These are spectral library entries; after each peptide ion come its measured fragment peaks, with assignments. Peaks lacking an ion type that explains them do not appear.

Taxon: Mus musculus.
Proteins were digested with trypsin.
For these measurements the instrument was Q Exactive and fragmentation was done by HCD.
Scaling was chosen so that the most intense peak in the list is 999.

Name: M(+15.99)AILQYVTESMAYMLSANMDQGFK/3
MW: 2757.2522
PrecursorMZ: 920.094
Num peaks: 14
332.165 260 b3
351.205 94 y3
447.192 272 y8-NH3++
462.240 262 y4-NH3
479.262 128 y4
725.330 128 y6
736.374 86 b6
835.435 100 b7
839.372 271 y7
910.413 271 y8
997.441 999 y9
1110.533 412 y10
1152.583 320 b10
1241.584 266 y11
Conf.: confident

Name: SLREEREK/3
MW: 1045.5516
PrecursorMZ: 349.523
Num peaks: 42
84.045 246 E-H2O immonium
84.082 999 K-NH3 immonium
86.097 175 L/I immonium
101.108 20 K immonium
102.056 133 E immonium
112.087 44 R-NH3 immonium
129.103 346 y1-H2O
130.087 323 y1-NH3
147.113 269 y1
173.129 668 a2
179.117 27 b3++
201.124 68 b2
216.632 75 y3++
258.144 111 y2-H2O
272.148 230 y4-H2O++
276.155 49 y2
281.154 286 y4++
286.151 43 int(RE)
320.516 26 y7+++
343.521 213 precursor-H2O+++
345.674 24 y5++
357.225 91 b3
377.202 27 b6-H2O++
377.697 22 b6-NH3++
386.210 207 b6++
414.720 188 y6-H2O++
415.214 390 y6-NH3++
423.725 397 y6++
432.257 25 y3
441.725 37 b7-H2O++
450.732 251 b7++
458.275 112 a4
471.262 200 y7-H2O++
471.757 385 y7-NH3++
480.268 468 y7++
486.268 199 b4
544.272 23 y4-NH3
561.298 23 y4
615.310 35 b5
672.330 21 y5-H2O
673.318 19 y5-NH3
690.339 23 y5
Conf.: probable

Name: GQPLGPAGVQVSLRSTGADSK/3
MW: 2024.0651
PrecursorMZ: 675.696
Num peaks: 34
147.113 55 y1
169.061 154 b2-NH3
171.114 28 int(LG)
183.150 355 int(PL-CO)
186.088 229 b2
211.145 154 int(PL)
216.136 22 y2-H2O
226.120 24 int(QP)
234.145 277 y2
268.166 96 int(PLG)
283.141 47 b3
325.189 26 int(PAGV)
349.174 22 y3
368.231 21 a4
379.200 21 b4-NH3
396.227 25 b4
453.247 36 b5
477.233 19 y5
614.004 543 y19+++
624.834 27 y12++
702.877 123 y14++
738.395 42 y15++
777.920 19 y16-H2O++
778.413 21 y16-NH3++
786.923 380 y16++
806.430 54 y17-H2O++
815.433 999 y17++
821.413 19 y8
871.975 165 y18++
920.502 595 y19++
1021.532 50 y10
1120.598 47 y11
1248.659 74 y12
1404.750 32 y14
Conf.: confident

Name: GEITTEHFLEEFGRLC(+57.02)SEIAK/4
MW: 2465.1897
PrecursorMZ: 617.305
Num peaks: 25
187.072 466 b2
187.144 138 int(IT-CO)
197.129 48 int(IT-H2O)
200.140 50 y2-H2O
201.125 31 y2-NH3
215.140 153 int(IT)
218.151 233 y2
267.111 30 int(EH)
285.134 46 int(HF)
300.157 69 b3
331.234 39 y3
401.206 43 b4
469.208 57 int(TTEH)
517.278 38 y9++
590.815 159 y10++
612.642 332 y15+++
655.333 183 y11++
689.341 375 y17+++
719.855 238 y12++
723.021 999 y18+++
760.719 611 y19+++
776.400 310 y13++
849.931 572 y14++
918.461 319 y15++
982.973 125 y16++
Conf.: confident

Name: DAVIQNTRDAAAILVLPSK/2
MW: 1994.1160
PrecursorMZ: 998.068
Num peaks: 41
147.113 82 y1
157.097 10 int(PS-CO)
185.092 40 int(PS)
185.165 13 int(VI-CO)
187.072 15 b2
213.161 34 int(VI)
216.135 14 y2-H2O
227.176 15 int(IL)
234.146 88 y2
286.140 52 b3
313.188 75 y3-H2O
331.198 999 y3
426.273 16 y4-H2O
444.283 329 y4
542.771 49 b10++
543.353 76 y5
578.292 205 b11++
604.811 13 b12-H2O++
613.811 573 b12++
656.438 75 y6
661.350 13 b13-H2O++
661.848 16 b13-NH3++
670.354 398 b13++
726.895 200 b14++
769.522 26 y7
776.428 54 b15++
776.934 58 b15++ iso1
855.489 11 y16++
940.557 106 y18++
989.060 46 precursor-H2O++
1013.500 31 b9
1084.540 12 b10
1155.565 31 b11
1226.619 189 b12
1311.708 15 a13
1339.698 178 b13
1452.787 117 b14
1523.859 47 a15
1551.857 259 b15
1636.940 95 a16
1664.941 593 b16
Conf.: confident

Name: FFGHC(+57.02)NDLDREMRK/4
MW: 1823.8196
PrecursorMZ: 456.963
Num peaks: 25
129.103 97 y1-H2O
130.086 41 y1-NH3
147.113 64 y1
267.150 608 a2
295.144 63 b2
342.157 143 int(FGH)
355.119 33 int(GHC(+57.02))
360.203 184 y5++
417.716 32 y6++
434.255 93 y3
465.251 79 y7-H2O++
474.259 339 y7++
491.895 786 y11+++
510.903 847 y12+++
527.167 55 int(HC(+57.02)ND)
531.774 69 y8++
559.926 690 y13+++
563.297 30 y4
580.283 39 y9-NH3++
588.795 205 y9++
659.802 71 y10-H2O++
660.294 176 y10-NH3++
668.810 999 y10++
737.340 116 y11++
765.848 99 y12++
Conf.: confident